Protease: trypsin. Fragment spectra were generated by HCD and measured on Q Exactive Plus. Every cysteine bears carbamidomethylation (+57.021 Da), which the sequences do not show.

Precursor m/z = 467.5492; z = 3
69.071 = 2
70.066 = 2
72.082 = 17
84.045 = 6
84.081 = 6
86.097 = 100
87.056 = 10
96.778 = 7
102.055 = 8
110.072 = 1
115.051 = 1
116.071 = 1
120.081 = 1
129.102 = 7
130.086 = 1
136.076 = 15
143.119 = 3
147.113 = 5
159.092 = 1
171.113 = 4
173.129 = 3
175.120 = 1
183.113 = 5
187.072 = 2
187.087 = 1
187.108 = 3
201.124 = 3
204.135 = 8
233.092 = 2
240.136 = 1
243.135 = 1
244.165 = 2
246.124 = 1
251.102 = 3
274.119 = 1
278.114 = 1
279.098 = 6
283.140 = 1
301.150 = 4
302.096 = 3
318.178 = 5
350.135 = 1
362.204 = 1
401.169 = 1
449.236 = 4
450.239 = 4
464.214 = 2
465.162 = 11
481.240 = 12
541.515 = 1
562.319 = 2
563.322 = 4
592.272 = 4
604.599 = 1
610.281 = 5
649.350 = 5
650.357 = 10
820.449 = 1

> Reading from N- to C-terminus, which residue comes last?
It is lysine (K).

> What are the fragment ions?
ion	m/z
y1 +K	147.11
y2 +G	204.14
y3 +N	318.18
y4 +Y	481.24
y5 +E	610.28
b2 +YD	279.10
b3 +A	350.14
b4 +D	465.16
y1-H2O	129.10
y1-NH3	130.09
y2-NH3	187.11
y3-NH3	301.15
y4-NH3	464.21
y5-H2O	592.27
a2	251.10
int(DA)	187.07
int(LE)	243.14
int(YN)	278.11
int(DAD)	302.10
int(DADV)	401.17
immonium V	72.08
immonium E-H2O	84.05
immonium K-NH3	84.08
immonium L/I	86.10
immonium N	87.06
immonium E	102.06
immonium Y	136.08

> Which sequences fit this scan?
YDADVNLEYNGK
Probability: 99%
Further peaks fit a co-eluting peptide: LGISLSGTGK (2+, m/z 466.77): b2 171.11, y4 362.20, y5 449.24, y6 562.32, y7 649.35